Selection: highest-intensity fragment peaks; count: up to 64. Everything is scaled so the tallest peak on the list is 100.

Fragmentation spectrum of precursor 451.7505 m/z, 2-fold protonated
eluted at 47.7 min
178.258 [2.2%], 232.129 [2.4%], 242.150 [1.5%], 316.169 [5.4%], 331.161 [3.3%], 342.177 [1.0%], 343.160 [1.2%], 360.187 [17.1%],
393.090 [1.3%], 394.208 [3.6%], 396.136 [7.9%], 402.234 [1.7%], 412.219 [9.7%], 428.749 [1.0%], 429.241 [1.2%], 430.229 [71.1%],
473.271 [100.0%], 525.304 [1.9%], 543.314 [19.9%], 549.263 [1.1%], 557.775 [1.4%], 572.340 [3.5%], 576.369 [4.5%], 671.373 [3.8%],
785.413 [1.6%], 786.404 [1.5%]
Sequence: STAAVIQNV (confidence 0.99)
Chemical formula: C38H67N11O14; Backbone bonds with an ion: 5 of 8; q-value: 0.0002; Protein: Nuclear factor related to kappa-B-binding protein (NFRKB, Q6P4R8); Residues: 905-913; Taxon: Homo sapiens; Residues the ladder does not order: S1-A4
Peak identities:
  473.27 y4
  430.23 b5
  543.31 b6
  360.19 y3
  412.22 b5-H2O
  671.37 b7
  572.34 y5
  331.16 b4
  232.13 y2
  525.30 b6-H2O
  402.23 a5
  785.41 b8
  242.15 int(IQ)
  343.16 y3-NH3
  342.18 y3-H2O

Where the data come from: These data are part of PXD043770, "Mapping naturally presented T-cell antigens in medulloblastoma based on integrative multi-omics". Sample origin: Homo sapiens. Immunopeptidomics atlas of medulloblastoma: HLA class I and class II peptides were immunoprecipitated from tumors of patients and sequenced by LC-MS/MS to find tumor-associated antigens, compared against a benign immunopeptidome database and integrated with transcriptomic and epigenetic data. Each tumor gives HLA class I and, for some, class II eluates, often with repeated injections. Conditions of this sample: material: brain tumor tissue; clinical group: medulloblastoma; extract: HLA class I immunoprecipitation (W6/32). Enzyme field: none; sample not digested. Fragment spectra were generated by CID and measured on Orbitrap Fusion Lumos.